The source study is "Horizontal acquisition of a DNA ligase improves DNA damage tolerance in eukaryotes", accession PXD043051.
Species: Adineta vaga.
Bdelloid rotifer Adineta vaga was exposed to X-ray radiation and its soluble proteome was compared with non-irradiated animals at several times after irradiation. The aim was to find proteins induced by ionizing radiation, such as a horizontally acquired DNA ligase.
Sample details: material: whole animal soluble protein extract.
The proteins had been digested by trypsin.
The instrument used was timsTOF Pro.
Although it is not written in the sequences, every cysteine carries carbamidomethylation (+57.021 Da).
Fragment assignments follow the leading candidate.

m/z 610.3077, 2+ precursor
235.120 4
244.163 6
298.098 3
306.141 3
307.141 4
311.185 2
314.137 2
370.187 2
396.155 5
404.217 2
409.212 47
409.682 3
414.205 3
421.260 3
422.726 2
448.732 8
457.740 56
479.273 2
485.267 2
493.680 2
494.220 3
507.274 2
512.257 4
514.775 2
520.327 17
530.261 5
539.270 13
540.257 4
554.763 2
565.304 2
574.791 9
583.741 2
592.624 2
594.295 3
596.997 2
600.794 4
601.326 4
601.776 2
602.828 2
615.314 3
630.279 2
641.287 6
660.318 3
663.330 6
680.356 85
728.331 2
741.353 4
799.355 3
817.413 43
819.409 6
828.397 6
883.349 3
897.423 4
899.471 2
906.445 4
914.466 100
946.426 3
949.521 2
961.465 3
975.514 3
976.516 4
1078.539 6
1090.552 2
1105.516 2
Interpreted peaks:
421.260	y3
520.327	y4
680.356	y5
817.413	y6
409.212	y6^2
914.466	y7
457.740	y7^2
539.270	y8^2
574.791	y9^2
306.141	b3
540.257	b5
799.355	b7
946.426	b8
663.330	y5-17
235.120	PH internal
298.098	HC internal
494.220	PHCV internal
641.287	PHCVF internal
Peptide matches:
1) AAYPHCVFVR: 99%
Modified residues: only the fixed ones | Chemical formula: C56H82N16O13S | Error: +3.3 ppm | Share of listed intensity explained: 74% | Bond coverage: 8 of 9 | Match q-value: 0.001 | Observed mass: 1218.601 Da | Order not shown by the fragments: V9-R10